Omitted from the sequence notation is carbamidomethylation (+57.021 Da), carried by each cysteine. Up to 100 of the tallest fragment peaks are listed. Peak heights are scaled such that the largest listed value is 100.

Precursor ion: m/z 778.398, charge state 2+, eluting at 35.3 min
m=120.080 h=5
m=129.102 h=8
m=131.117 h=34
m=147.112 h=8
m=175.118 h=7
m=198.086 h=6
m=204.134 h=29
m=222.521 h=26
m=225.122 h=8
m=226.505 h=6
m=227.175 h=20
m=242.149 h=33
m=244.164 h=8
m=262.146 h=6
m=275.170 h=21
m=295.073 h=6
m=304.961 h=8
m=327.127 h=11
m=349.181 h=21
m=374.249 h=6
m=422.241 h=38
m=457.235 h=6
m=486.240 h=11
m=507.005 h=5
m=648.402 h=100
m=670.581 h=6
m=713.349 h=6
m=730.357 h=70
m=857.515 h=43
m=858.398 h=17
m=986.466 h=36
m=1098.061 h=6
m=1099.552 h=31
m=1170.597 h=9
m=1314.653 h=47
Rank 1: LQGSALQQPFHSSR
Probability correct: 99%
Matched intensity: 42%; Cleavages seen: 9 of 13; Protein match: Coiled-coil domain-containing protein 22 (Ccdc22, Q9JIG7); Species: Mus musculus
Assigned peaks: imm. F 120.08, y1 175.12, b2-NH3 225.12, b2 242.15, y2 262.15, y3 349.18, b5 457.24, y4 486.24, y6-NH3 713.35, y6 730.36, y8 986.47, y9 1099.55, y10 1170.60, y12 1314.65

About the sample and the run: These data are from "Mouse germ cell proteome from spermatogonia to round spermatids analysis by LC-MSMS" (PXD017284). The sample analysed here came from Mus musculus. Conditions of this sample: material: male germ cells; fraction: fraction 5. Enzyme: trypsin. Fragmentation: HCD; instrument: Q Exactive HF.